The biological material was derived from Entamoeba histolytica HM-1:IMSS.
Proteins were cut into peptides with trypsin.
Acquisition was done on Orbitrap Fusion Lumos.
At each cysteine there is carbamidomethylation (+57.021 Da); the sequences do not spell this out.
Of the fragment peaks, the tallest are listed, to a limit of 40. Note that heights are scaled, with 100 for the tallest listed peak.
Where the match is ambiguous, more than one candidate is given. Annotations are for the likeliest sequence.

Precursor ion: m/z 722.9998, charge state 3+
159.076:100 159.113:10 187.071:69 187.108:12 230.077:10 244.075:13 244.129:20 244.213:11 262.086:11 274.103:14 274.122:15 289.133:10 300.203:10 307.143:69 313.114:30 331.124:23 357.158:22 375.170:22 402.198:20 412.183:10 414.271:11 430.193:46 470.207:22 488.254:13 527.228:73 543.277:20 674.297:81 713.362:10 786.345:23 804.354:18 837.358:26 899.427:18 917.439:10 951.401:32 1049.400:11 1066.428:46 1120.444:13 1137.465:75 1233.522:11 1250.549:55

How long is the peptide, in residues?
Length: 19 residues.

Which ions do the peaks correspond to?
{"159.076": "a2", "187.071": "b2", "230.077": "DN internal", "244.075": "CT-H2O internal", "244.129": "SGV internal", "262.086": "CT internal", "274.103": "b3", "274.122": "IC internal", "289.133": "y2-H2O", "307.143": "y2", "313.114": "b4-H2O", "331.124": "b4", "357.158": "ICT-H2O internal", "375.170": "ICT internal", "402.198": "a5", "412.183": "b5-H2O", "430.193": "b5", "470.207": "y3", "488.254": "ICTI internal", "527.228": "y4", "543.277": "b6", "674.297": "y5", "786.345": "b8-H2O", "804.354": "b8", "837.358": "y6", "899.427": "b9-H2O", "917.439": "b9", "951.401": "y7", "1049.400": "y8-NH3", "1066.428": "y8", "1120.444": "y9-NH3", "1137.465": "y9", "1233.522": "y10-NH3", "1250.549": "y10"}

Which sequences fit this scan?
{"DASGVICTIIADNYFGYCK": 0.99}

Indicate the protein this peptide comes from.
PPi-type phosphoenolpyruvate carboxykinase 1 (PEPCK1, C4LY96), residues 316 to 334; the same sequence is also encoded elsewhere (other genes: 2).

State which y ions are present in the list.
y2, y3, y4, y5, y6, y7, y8, y9 and y10.

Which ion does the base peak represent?
m/z 159.076, ion a2, the first 2 residues (DA), charge 1+, minus CO.

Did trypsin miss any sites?
Missed cleavages: none.